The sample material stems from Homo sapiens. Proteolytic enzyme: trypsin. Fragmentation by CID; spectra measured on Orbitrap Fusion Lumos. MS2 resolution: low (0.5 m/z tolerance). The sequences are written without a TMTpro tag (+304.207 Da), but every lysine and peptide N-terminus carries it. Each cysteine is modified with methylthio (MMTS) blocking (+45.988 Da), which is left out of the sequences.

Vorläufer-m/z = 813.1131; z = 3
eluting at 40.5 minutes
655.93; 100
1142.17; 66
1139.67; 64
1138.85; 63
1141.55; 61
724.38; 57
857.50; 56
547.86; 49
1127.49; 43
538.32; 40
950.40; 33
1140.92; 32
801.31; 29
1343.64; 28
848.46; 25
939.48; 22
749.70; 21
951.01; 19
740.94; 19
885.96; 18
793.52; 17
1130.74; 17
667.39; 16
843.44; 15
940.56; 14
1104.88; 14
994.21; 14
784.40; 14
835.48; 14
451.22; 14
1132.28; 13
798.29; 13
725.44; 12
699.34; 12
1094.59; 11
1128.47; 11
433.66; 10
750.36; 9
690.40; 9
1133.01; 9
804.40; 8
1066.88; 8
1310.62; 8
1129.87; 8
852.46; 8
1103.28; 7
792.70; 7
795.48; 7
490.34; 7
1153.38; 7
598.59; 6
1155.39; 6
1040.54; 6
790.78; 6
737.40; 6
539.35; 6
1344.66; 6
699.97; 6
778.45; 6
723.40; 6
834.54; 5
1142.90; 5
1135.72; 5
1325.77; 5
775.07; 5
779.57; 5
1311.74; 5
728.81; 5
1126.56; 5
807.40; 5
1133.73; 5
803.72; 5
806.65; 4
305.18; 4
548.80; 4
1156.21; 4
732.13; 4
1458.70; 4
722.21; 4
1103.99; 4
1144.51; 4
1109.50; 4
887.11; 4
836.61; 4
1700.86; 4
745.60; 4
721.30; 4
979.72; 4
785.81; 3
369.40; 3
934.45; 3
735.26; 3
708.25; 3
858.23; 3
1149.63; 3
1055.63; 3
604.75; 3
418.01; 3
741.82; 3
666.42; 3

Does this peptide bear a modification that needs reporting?
No modification to report.

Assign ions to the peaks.
y1 +K = 451.22; y2 +S = 538.32; y3 +E = 667.39; y4 +G = 724.38; y5 +Q = 852.46; y6 +S = 939.48; y7 +T = 1040.54; y8 +S = 1127.49; y10 +TD = 1343.64; y11 +D = 1458.70; y13 +EI = 1700.86; b1 +K = 737.40; b1++ = 369.40; b2++ +E = 433.66; b3 +I = 979.72; b3++ = 490.34; b4 +D = 1094.59; b4++ = 547.86; b6 +TD = 1310.62; b6++ = 655.93; b7++ +S = 699.34; b8++ +T = 749.70; b9++ +S = 793.52; b10++ +Q = 857.50; b11++ +G = 885.96; b12++ +E = 950.40; b13++ +S = 994.21; y5-NH3 = 835.48; b7-H2O++ = 690.40; b8-H2O++ = 740.94; b9-H2O++ = 784.40; b10-H2O++ or b2-H2O = 848.46; y2 iso1 = 539.35; y4 iso1 = 725.44; y5-NH3 iso1 = 836.61; y6 iso1 = 940.56; y8 iso1 = 1128.47; b6 iso1 = 1311.74; y10 iso1 = 1344.66

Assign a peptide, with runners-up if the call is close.
#1 KEIDTDSTSQGESK | 0.99

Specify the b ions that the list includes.
b1, b2, b3, b4, b6, b7, b8, b9, b10, b11, b12 and b13.

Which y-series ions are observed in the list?
y1, y2, y3, y4, y5, y6, y7, y8, y10, y11 and y13.